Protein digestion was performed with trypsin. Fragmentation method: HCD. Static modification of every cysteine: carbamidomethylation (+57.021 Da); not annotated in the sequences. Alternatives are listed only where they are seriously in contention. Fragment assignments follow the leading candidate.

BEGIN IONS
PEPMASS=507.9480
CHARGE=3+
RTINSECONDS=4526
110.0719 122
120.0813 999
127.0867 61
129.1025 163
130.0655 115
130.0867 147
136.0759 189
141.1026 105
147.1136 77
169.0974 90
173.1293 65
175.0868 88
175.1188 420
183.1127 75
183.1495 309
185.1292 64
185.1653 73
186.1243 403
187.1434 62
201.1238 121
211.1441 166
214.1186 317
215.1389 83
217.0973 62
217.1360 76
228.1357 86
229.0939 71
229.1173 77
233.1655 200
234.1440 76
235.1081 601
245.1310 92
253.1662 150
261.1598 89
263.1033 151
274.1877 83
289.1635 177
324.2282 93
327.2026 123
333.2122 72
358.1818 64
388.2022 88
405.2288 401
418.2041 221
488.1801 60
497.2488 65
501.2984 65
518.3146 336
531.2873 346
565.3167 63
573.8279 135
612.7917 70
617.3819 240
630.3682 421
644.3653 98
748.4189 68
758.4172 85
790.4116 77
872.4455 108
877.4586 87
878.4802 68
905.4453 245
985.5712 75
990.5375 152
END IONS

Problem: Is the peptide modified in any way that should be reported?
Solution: Modifications to report: none.

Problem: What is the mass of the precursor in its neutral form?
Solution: Take the m/z, subtract 1.00728, multiply what remains by 3, and you get 1520.822 Da.

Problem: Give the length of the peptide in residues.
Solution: Length: 12 residues.

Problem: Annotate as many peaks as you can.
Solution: y(1) +R (175.1188), y(2) +V (274.1877), y(3) +M (405.2288), y(4) +I (518.3146), y(5) +V (617.3819), y(8) +PFE (990.5375), y(9) 2+ +R (573.8279), y(10) 2+ +L (630.3682), b(2) +DF (263.1033), b(7) (905.4453), y(3)-NH3 (388.2022), y(9)-NH3 2+ (565.3167), a(2) (235.1081), a(7) (877.4586), internal EV-CO (201.1238), internal PF-CO (217.1360), internal EV (229.1173), internal FL-CO (233.1655), internal PF (245.1310), internal FL (261.1598), F immonium (120.0813)

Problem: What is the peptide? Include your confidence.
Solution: DFLRPFEVIMVR [0.99]

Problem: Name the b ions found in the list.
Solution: b2 and b7.

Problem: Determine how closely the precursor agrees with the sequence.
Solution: The calculated m/z equals 507.9464; accordingly, the error equals +3.2 ppm.

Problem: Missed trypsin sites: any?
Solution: Zero missed sites.

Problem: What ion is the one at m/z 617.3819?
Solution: Identity of m/z 617.3819: y(5) - the last 5 residues (VIMVR), charge 1+.